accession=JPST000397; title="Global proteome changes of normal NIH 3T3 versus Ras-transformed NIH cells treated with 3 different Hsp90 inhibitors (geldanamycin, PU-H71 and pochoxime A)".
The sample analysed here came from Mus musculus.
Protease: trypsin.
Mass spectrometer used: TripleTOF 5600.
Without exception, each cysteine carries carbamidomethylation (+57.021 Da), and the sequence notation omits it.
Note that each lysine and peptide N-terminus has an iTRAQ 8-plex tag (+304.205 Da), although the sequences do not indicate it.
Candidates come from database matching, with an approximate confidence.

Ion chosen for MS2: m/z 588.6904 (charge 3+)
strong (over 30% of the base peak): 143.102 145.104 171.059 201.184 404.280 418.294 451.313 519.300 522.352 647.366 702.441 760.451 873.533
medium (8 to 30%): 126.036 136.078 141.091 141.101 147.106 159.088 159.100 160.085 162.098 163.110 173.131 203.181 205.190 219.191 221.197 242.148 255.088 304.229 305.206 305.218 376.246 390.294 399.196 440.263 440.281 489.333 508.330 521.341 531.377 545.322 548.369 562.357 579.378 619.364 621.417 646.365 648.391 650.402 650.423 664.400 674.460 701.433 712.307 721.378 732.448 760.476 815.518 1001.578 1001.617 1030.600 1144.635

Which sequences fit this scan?
VDQLLQLAQK - 0.90

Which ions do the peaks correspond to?
647.366 b3; 451.313 y1; 760.451 b4; 519.300 b2; 404.280 b1; 873.533 b5; 562.357 y2-NH3; 579.378 y2; 650.423 y3; 1001.578 b6; 619.364 a3

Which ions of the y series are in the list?
y1, y2 and y3.

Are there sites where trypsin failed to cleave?
Count: 0.